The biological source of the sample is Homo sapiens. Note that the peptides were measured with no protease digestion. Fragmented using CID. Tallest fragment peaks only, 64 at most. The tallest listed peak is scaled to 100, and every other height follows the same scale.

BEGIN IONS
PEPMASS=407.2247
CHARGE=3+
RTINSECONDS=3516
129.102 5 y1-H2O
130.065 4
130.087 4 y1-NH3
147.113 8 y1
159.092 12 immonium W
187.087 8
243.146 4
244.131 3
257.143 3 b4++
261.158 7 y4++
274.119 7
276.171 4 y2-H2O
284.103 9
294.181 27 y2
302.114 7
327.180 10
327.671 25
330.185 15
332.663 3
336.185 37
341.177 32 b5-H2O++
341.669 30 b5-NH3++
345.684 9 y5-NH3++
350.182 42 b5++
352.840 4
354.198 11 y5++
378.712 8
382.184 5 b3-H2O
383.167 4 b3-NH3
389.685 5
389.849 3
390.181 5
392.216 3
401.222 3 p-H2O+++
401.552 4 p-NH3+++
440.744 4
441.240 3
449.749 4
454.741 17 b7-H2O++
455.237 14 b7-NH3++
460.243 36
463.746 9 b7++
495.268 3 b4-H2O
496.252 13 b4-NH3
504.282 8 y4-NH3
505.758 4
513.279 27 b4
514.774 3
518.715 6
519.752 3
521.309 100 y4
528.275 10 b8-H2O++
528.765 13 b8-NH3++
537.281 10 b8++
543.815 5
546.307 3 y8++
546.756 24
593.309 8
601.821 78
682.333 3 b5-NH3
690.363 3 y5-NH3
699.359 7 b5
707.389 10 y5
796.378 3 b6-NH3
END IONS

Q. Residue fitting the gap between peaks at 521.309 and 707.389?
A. The residue matching the gap of 186.080 is tryptophan (W), residue mass 186.079.

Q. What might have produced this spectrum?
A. QRDLWNIFK - 99%

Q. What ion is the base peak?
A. At m/z 521.309 the ion is y4, which denotes the last 4 residues (NIFK), charge 1+.

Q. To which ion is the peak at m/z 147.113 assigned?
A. mz=147.113; ion=y1; description=the last residue (K), charge 1+

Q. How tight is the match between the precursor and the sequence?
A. The expected m/z is 407.2243, making the error +1.1 ppm.